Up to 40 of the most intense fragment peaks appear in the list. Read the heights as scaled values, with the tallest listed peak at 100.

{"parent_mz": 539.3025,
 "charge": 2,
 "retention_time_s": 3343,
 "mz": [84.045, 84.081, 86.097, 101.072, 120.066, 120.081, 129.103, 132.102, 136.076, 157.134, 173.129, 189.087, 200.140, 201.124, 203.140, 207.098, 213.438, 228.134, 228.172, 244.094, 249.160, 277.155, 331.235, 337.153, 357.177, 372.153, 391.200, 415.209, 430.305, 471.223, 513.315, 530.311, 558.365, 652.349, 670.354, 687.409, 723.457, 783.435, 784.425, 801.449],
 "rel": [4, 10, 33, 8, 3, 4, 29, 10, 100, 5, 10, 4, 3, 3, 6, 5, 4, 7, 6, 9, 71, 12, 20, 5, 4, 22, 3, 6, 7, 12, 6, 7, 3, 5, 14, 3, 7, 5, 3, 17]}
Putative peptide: YLNEQVKAI [high]
Modified residues: none; Chemical formula: C49H80N12O15; Calculated mass: 1076.5866 Da; Matched intensity: 76%; Bonds covered: 7 of 8; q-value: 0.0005; Protein: Ferritin heavy chain (FTH1, P02794); Observed mass: 1076.590 Da
Assignments: Y immonium at 136.076; a2+ at 249.160; L/I immonium at 86.097; int. NEQ at 372.153; y3+ at 331.235; y7+ at 801.449; b2+ at 277.155; int. NEQV at 471.223; K-NH3 immonium at 84.081; y1+ at 132.102; int. NE at 244.094; Q immonium at 101.072; y4+ at 430.305; int. LN at 228.134; int. VK at 228.172; y2+ at 203.140; y7-H2O+ at 783.435; E-H2O immonium at 84.045; int. LNE at 357.177; b3+ at 391.200; int. KA at 200.140; y7-NH3+ at 784.425; y6+ at 687.409; y5+ at 558.365

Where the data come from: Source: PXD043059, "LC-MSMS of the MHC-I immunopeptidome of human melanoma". The sample was prepared from Homo sapiens. Sample conditions: extract: MHC class I immunoprecipitated peptides. Undigested sample; no protease applied. Measurements were performed with orbitrap as the instrument.